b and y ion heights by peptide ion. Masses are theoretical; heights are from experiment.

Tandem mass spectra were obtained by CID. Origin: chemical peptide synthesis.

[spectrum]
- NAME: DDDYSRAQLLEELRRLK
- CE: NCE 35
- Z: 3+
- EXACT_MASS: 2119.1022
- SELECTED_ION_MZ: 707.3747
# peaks
231.061=4 <b(2)>;
260.197=8 <y(2)>;
343.245=27 <y(5)++>;
346.088=9 <b(3)>;
407.767=14 <y(6)++>;
412.164=1 <b(7)++>;
416.298=7 <y(3)>;
472.288=5 <y(7)++>;
476.194=5 <b(8)++>;
509.151=6 <b(4)>;
528.830=6 <y(8)++>;
532.736=9 <b(9)++>;
572.399=7 <y(4)>;
585.372=12 <y(9)++>;
596.183=4 <b(5)>;
649.401=100 <y(10)++>;
684.920=29 <y(11)++>;
685.483=70 <y(5)>;
718.320=6 <b(12)++>;
752.285=8 <b(6)>;
806.486=6 <y(13)++>;
814.526=3 <y(6)>;
823.322=15 <b(7)>;
852.913=17 <b(14)++>;
930.964=18 <b(15)++>;
943.568=3 <y(7)>;
945.531=11 <y(15)++>;
951.380=13 <b(8)>;
987.506=18 <b(16)++>;
1056.652=3 <y(8)>;
1064.464=13 <b(9)>;
1169.736=2 <y(9)>;
1177.548=5 <b(10)>;
1297.795=1 <y(10)>;
1306.591=8 <b(11)>;
1368.832=1 <y(11)>;
1435.634=11 <b(12)>;
1548.718=1 <b(13)>

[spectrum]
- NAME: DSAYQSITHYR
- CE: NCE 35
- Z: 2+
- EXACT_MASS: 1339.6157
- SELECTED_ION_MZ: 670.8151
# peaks
203.066=1 <b(2)>;
274.103=9 <b(3)>;
338.182=25 <y(2)>;
345.190=2 <y(5)++>;
437.167=10 <b(4)>;
452.735=5 <y(7)++>;
475.241=32 <y(3)>;
502.228=2 <b(9)++>;
534.267=29 <y(8)++>;
565.225=7 <b(5)>;
569.786=36 <y(9)++>;
576.289=69 <y(4)>;
583.759=2 <b(10)++>;
613.302=79 <y(10)++>;
652.257=37 <b(6)>;
689.373=22 <y(5)>;
765.341=4 <b(7)>;
776.405=100 <y(6)>;
866.389=5 <b(8)>;
904.464=68 <y(7)>;
1003.448=15 <b(9)>;
1067.527=19 <y(8)>;
1138.564=6 <y(9)>;
1166.511=36 <b(10)>;
1225.596=1 <y(10)>

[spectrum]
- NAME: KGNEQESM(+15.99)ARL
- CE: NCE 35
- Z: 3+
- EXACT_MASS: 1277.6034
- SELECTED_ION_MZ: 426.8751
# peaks
132.102=9 <y(1)>;
180.124=1 <y(3)++>;
186.124=2 <b(2)>;
215.108=3 <b(4)++>;
253.641=13 <y(4)++>;
279.138=15 <b(5)++>;
288.203=13 <y(2)>;
297.157=44 <y(5)++>;
300.167=5 <b(3)>;
343.659=32 <b(6)++>;
359.240=52 <y(3)>;
361.679=77 <y(6)++>;
387.175=39 <b(7)++>;
425.708=1 <y(7)++>;
429.209=2 <b(4)>;
460.693=21 <b(8)++>;
490.229=4 <y(8)++>;
496.211=8 <b(9)++>;
506.276=52 <y(4)>;
547.251=4 <y(9)++>;
557.268=24 <b(5)>;
574.262=100 <b(10)++>;
593.308=46 <y(5)>;
686.310=25 <b(6)>;
722.350=23 <y(6)>;
773.342=5 <b(7)>;
850.409=1 <y(7)>;
920.378=1 <b(8)>